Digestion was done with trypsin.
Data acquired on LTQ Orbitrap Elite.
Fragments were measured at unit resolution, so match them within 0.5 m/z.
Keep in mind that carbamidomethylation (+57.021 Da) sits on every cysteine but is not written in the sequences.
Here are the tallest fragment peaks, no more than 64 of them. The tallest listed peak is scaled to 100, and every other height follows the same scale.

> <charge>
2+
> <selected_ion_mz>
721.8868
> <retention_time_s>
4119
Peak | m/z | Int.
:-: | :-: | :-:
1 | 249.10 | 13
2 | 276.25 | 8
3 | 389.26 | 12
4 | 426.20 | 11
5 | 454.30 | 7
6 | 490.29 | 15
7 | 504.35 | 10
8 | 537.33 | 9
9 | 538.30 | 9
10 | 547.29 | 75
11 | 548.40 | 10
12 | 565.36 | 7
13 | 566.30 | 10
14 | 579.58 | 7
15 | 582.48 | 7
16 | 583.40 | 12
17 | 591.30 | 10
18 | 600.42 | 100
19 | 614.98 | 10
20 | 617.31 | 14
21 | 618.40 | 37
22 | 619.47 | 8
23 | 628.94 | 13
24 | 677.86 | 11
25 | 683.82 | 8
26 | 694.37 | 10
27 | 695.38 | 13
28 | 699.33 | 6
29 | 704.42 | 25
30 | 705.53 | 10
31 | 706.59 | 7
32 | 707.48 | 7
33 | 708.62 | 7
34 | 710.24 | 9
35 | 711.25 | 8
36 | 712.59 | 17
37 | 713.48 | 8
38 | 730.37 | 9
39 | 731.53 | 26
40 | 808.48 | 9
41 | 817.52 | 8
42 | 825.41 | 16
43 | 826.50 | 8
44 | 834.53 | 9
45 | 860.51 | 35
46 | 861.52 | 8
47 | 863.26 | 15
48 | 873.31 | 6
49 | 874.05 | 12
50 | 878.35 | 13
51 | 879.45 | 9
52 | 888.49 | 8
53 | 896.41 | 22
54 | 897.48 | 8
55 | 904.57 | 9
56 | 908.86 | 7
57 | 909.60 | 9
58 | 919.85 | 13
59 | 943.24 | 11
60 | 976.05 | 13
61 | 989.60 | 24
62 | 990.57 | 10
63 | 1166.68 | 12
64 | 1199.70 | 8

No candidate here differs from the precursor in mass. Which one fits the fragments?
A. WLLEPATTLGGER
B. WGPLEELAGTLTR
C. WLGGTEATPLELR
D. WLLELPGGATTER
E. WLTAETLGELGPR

B

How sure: secure, 99%
What each peak is: [(600.42, "y11^2+"), (547.29, "y5"), (618.40, "y6"), (860.51, "y8"), (731.53, "y7"), (989.60, "y9"), (896.41, "b8"), (825.41, "b7"), (490.29, "y4"), (878.35, "b8-H2O"), (628.94, "y12^2+"), (389.26, "y3"), (583.40, "b5"), (426.20, "a4"), (694.37, "b6-H2O"), (548.40, "y5 13C"), (990.57, "y9 13C"), (879.45, "b8-H2O 13C"), (861.52, "y8 13C"), (897.48, "b8 13C"), (619.47, "y6 13C"), (1199.70, "y11"), (826.50, "b7 13C"), (276.25, "y2"), (454.30, "b4"), (565.36, "b5-H2O")]